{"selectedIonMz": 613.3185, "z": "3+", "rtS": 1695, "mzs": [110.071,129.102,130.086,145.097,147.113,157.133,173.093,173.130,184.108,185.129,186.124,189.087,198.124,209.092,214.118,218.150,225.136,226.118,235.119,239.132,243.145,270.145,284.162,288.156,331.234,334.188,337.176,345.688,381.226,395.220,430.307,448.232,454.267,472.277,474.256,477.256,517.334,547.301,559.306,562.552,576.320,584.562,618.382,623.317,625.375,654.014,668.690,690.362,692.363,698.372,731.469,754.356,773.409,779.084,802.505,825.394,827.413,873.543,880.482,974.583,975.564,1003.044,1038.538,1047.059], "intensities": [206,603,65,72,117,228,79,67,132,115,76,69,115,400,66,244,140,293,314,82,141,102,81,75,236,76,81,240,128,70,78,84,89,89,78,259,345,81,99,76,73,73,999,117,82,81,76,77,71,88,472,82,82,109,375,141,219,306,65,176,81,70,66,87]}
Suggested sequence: ALAVRNPYQAMAVYDR
Chance of being right: 90%
Mods: none
Error: +1.7 ppm
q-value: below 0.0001
Source protein: Uncharacterized protein (Amuc_1473, B2UL22)
Position in protein: 168-183
Order not fixed by the main ion series: A1-L2, A3-N6, P7-Q9, A12-R16
Labelled peaks: 157.133 is a2; 185.129 is b2; 623.317 is y5; 625.375 is b6; 754.356 is y6; 825.394 is y7; 827.413 is y14^2+
Looks chimeric with: NKPHVNVGTIGHVDHGKTSLTAAITSVLAK, charge 5, m/z 613.94; its peaks: 147.113 is y1; 218.150 is y2; 243.145 is b2; 331.234 is y3; 477.256 is b4; 517.334 is y5; 618.382 is y6; 731.469 is y7; 802.505 is y8; 873.543 is y9; 974.583 is y10

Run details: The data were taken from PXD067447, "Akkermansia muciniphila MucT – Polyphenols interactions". The origin of the sample is Akkermansia muciniphila ATCC BAA-835. Conditions of this sample: strain: MucT (ATCC BAA-835); material: cells; medium: basal medium; treatment: vehicle control; time: 21 h. The enzyme used for digestion was trypsin. Acquisition: HCD on Orbitrap Exploris 480.